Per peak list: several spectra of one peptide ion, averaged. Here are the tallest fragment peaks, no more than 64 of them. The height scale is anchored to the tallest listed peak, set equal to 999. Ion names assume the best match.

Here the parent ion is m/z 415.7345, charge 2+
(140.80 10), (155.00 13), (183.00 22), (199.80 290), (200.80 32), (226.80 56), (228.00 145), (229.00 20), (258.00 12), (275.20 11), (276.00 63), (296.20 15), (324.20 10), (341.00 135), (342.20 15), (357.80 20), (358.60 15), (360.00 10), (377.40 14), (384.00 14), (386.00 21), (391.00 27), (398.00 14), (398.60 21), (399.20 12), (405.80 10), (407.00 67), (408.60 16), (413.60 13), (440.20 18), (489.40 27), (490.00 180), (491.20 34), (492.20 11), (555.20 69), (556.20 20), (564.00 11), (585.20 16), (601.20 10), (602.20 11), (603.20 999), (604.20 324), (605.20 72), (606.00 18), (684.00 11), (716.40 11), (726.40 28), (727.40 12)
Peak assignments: 276.00 y2 +EK | 391.00 y3 +D | 490.00 y4 +V | 603.20 y5 +I | 228.00 b2 +NI | 341.00 b3 +I | 555.20 b5 +VD | 556.20 b5 isotope | 604.20 y5 isotope
Possible peptides:
#1 NIIVDEK | 99%
PTMs: none; Elemental formula: C36H63N9O13; Intensity explained: 65%; Backbone bonds with an ion: 4 of 6; Order not shown by the fragments: N1-I2, E6-K7

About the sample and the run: Sample: Danio rerio. Precursors were fragmented using CID. Fragment masses are of low resolution, good to about 0.5 m/z.